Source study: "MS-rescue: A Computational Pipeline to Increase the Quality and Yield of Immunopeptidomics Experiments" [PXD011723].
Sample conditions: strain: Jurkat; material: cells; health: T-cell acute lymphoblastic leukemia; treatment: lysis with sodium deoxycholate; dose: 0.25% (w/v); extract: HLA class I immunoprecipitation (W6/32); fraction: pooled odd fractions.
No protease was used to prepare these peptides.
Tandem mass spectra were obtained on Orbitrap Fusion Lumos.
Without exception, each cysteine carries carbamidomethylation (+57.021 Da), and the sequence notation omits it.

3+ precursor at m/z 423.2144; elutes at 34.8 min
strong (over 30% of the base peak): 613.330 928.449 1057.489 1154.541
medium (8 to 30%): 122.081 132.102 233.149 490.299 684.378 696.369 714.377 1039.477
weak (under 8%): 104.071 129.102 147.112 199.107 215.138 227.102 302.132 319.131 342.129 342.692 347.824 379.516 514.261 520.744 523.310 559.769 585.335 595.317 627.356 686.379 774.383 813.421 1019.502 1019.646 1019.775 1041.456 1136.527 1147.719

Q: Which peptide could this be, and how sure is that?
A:
#1 LPEDEGHTRTL (prob. 0.99)

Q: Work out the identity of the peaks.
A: y1 = 132.102; int PE-CO = 199.107; y2-H2O = 215.138; int PE = 227.102; y2 = 233.149; int PED = 342.129; y6^2 = 342.692; y4 = 490.299; b10-H2O^2 = 559.769; y5 = 627.356; y6 = 684.378; y7 = 813.421; y8 = 928.449; y9-H2O = 1039.477; y9 = 1057.489; b10 = 1136.527; y10 = 1154.541

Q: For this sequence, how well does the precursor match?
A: Using the theoretical m/z of 423.2141, one obtains an error of +0.7 ppm.

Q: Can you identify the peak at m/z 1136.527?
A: The peak at m/z 1136.527 comes from b10, that is, the first 10 residues (LPEDEGHTRT), charge 1+.